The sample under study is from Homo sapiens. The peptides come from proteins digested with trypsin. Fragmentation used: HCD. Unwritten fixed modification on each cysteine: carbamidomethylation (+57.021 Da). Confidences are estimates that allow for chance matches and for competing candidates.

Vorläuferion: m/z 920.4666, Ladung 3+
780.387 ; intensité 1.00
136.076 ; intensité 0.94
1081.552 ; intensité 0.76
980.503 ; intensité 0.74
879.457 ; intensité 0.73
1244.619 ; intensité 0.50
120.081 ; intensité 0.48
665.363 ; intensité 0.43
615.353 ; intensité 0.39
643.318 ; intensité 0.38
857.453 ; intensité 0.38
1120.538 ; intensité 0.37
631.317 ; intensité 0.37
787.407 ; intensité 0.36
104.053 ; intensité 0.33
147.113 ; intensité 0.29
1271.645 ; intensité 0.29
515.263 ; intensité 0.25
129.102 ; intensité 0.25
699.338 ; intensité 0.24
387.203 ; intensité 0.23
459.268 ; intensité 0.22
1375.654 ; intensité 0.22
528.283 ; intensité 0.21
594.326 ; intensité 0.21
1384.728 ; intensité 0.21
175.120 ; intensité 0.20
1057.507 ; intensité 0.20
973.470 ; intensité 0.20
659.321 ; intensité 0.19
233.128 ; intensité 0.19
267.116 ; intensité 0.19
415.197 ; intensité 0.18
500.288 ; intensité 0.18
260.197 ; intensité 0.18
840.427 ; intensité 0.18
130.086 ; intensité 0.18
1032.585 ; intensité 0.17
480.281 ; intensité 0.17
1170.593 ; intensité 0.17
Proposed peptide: ITPFGVNQPGPYIMYTTVDANGYLK
Confidence: almost certain
Formula: C128H191N29O37S
Calculated monoisotopic mass: 2758.3676 Da
Precursor mass error: +3.7 ppm
Explained intensity: 75%
Source protein: T-cell immunomodulatory protein (ITFG1, Q8TB96)
Neutral mass: 2758.378 Da
Order not shown by the fragments: I1-V6, N7-Q8, P9-Y12, G22-Y23
Annotation: 104.053 imm. M, 120.081 imm. F, 129.102 y1-H2O, 130.086 y1-NH3, 136.076 imm. Y, 147.113 y1, 260.197 y2, 415.197 int. PGPY, 480.281 y4, 515.263 int. PFGVN, 528.283 int. PGPYI, 594.326 y5, 615.353 b6, 643.318 int. PFGVNQ, 659.321 int. PGPYIM, 665.363 y6, 780.387 y7, 840.427 b8-NH3, 857.453 b8, 879.457 y8, 980.503 y9, 1081.552 y10, 1244.619 y11, 1271.645 b12, 1375.654 y12, 1384.728 b13